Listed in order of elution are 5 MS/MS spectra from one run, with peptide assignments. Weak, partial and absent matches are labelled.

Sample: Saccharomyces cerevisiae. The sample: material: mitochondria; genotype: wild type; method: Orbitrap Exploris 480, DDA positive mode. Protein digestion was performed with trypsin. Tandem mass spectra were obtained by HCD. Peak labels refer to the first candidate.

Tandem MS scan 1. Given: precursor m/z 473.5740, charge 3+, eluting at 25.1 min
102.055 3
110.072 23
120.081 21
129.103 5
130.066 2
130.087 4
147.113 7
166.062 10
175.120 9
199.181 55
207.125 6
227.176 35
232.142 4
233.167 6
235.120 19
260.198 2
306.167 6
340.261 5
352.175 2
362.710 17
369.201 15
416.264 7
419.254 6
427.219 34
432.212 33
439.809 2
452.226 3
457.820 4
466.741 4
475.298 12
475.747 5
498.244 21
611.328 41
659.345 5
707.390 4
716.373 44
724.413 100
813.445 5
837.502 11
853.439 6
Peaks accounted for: -
Hits: unassigned

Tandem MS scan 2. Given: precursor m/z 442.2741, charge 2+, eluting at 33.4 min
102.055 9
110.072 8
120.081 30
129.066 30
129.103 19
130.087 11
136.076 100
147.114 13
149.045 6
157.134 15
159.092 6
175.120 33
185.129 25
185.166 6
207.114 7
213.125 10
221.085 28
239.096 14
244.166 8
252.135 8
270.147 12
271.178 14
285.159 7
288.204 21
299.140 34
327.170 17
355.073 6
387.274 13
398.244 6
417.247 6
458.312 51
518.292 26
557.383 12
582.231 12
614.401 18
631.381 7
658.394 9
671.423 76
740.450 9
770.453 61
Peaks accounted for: 175.120 y1, 288.204 y2, 614.401 y5, 271.178 y2-NH3, 270.147 b3, 252.135 b3-H2O, 398.244 b4
Hits:
1. TPAKTPLR - uncertain, 55%
2. none of these - uncertain, 45%

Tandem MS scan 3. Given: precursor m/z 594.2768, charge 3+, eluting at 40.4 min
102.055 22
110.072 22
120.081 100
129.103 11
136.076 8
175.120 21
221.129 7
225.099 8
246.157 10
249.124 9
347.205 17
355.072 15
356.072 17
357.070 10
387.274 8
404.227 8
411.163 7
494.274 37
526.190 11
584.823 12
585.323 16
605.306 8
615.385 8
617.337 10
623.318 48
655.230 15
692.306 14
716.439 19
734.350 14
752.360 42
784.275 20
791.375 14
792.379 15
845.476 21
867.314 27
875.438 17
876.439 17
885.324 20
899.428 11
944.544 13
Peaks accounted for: -
Hits: unassigned

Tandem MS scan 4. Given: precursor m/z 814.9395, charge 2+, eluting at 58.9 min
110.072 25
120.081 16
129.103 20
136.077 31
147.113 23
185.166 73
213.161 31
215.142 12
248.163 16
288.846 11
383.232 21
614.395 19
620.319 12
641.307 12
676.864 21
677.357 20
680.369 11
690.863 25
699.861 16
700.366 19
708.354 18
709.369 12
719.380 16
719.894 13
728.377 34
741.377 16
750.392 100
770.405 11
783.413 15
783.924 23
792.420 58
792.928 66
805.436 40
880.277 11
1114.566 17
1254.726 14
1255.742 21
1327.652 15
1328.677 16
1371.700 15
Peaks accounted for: -
Hits: unidentified

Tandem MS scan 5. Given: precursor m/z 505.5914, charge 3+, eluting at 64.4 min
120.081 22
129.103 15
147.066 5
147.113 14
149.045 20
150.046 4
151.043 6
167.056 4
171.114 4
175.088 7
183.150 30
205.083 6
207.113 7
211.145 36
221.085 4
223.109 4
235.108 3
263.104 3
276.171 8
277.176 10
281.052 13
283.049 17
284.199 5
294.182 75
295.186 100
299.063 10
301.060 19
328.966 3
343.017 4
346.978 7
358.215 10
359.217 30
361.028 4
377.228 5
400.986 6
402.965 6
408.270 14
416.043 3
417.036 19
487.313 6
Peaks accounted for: -
Hits: no reliable match